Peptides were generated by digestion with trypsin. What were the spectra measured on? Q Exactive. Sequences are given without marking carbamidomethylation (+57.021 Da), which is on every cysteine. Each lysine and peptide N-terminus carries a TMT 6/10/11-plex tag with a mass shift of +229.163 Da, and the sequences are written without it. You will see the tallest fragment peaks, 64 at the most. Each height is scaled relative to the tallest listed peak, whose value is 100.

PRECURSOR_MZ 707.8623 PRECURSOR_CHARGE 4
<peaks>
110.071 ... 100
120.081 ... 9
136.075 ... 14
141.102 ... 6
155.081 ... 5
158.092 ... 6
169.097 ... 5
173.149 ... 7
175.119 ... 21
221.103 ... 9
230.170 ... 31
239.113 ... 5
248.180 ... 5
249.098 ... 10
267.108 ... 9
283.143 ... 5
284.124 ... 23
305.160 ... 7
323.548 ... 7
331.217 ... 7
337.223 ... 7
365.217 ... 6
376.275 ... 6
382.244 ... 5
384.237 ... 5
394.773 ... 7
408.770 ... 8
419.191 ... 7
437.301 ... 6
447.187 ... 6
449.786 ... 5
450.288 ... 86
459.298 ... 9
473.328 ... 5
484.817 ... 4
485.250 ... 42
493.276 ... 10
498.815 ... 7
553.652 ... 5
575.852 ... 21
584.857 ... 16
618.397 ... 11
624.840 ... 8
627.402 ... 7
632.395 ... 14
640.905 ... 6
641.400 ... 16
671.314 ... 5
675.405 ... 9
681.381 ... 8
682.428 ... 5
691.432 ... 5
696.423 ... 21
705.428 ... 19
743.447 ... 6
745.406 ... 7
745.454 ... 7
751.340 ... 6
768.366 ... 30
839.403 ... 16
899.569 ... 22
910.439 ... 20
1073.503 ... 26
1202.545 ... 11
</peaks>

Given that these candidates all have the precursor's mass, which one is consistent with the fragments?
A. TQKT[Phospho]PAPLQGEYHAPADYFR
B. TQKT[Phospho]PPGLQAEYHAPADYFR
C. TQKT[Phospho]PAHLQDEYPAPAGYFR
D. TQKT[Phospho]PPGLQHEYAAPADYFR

TQKT[Phospho]PPGLQHEYAAPADYFR, candidate D.

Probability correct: 99%
Fragment annotation:
H immonium 110.071
F immonium 120.081
Y immonium 136.075
internal AP-CO 141.102
internal PG 155.081
y1-NH3 158.092
internal AP 169.097
y1 175.119
whole tag 230.170
internal HE-CO 239.113
internal HE-H2O 249.098
internal HE 267.108
internal PAD 284.124
y2-NH3 305.160
b1 331.217
internal PPGL 365.217
b3^2 408.770
internal PADY 447.187
b4-H3PO4^2 450.288
y3 485.250
internal PPGLQ 493.276
b5-H3PO4^2 498.815
b7-H3PO4^2 575.852
b7^2 624.840
b8-H3PO4^2 632.395
y5 671.314
b8^2 681.381
b9-H3PO4^2 696.423
b9^2 745.406
y6-NH3 751.340
y6 768.366
y7 839.403
b4-H3PO4 899.569
y8 910.439
y9 1073.503
y10 1202.545